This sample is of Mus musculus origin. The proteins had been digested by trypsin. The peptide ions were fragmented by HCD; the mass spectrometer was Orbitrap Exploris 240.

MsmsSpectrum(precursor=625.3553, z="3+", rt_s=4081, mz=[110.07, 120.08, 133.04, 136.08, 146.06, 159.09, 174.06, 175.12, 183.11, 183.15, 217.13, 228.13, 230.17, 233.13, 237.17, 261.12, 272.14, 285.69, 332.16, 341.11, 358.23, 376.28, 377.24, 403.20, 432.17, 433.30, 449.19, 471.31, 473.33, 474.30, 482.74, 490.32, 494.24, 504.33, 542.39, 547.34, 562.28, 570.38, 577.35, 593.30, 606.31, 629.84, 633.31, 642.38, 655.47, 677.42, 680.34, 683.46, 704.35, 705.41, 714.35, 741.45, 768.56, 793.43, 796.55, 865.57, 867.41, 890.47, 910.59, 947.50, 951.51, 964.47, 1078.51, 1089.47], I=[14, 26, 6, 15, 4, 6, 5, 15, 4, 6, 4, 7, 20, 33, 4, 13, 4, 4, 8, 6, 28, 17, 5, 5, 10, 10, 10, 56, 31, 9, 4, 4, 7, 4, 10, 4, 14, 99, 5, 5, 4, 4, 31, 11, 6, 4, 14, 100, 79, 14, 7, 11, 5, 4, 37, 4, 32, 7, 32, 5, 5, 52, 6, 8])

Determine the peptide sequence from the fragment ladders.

The precursor has m/z 625.3553 and charge 3+, which gives a neutral mass of 1873.044 Da.

Reading the y ions from the C-terminus, with water plus a proton (19.018) as the start:
y1 175.12: +156.10 = R
y3 449.19: +274.07 = perhaps C(+57.02) + N (order unknown)
y4 562.28: +113.09 = L/I
y5 633.31: +71.03 = A
y6 704.35: +71.04 = A
y7 867.41: +163.06 = Y
y8 964.47: +97.06 = P
y9 1078.51: +114.04 = N
What remains between the final y ion and the whole peptide (MH+)? 795.54 = a gap of unknown composition

Here is the b series, read from the N-terminus and starting from a proton (1.007):
b1 358.23: +357.22 = Q with the terminal +229.16
b2 471.31: +113.08 = L/I
b3 570.38: +99.07 = V
b4 683.46: +113.08 = L/I
b5 796.55: +113.09 = L/I
b6 910.59: +114.04 = N

From these steps alone: (tmt)-QLVLLNPYAAL{274.07}R. Any L could be I.

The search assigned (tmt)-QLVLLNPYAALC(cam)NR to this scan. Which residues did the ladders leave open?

274.07: C(cam)N, 274.074 by calculation
Calculated mass 1873.045 Da; observed 1873.044 Da.

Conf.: near certain, 99%
Annotated peaks: {"b4": 683.46, "b3": 570.38, "y6": 704.35, "b2": 471.31, "y8": 964.47, "b5": 796.55, "int. PY-28": 233.13, "y7": 867.41, "b6": 910.59, "y5": 633.31, "b1": 358.23, "intact tag": 230.17, "y1": 175.12, "imm Y": 136.08, "y4": 562.28, "int. PY": 261.12, "y3": 449.19, "a3": 542.39, "y3-17": 432.17, "int. PYA": 332.16, "int. LN": 228.13, "a4": 655.47, "imm C(cam)": 133.04, "y9": 1078.51, "int. PYAA": 403.20, "a5": 768.56, "y2-17": 272.14, "y8^2": 482.74}